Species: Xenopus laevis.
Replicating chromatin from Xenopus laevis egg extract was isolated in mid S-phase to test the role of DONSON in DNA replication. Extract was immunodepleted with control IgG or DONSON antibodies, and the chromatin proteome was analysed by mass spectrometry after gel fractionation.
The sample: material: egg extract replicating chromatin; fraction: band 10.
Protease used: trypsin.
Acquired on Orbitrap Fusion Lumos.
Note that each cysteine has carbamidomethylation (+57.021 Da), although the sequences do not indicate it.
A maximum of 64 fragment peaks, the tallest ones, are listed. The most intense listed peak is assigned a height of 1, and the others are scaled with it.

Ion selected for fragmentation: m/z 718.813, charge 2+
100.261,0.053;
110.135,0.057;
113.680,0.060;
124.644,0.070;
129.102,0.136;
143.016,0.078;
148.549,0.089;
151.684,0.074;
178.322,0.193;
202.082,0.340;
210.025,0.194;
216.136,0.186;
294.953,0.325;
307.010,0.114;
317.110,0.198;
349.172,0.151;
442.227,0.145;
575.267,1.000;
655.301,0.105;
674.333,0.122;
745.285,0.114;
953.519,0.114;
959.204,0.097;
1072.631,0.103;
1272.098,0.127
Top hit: NSDMDTVVPESKD (90%)
Elemental formula: C57H93N15O26S
Theoretical neutral mass: 1435.6137 Da
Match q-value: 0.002
From protein: Centromere protein S (cenps, Q6NRI8)
Taxon: Xenopus laevis
Precursor neutral mass: 1435.611 Da
Fragment ions:
  202.08 b2
  216.14 SK internal
  317.11 b3
  349.17 y3
  442.23 PESK internal
  575.27 y5
  674.33 y6
  745.29 b7-18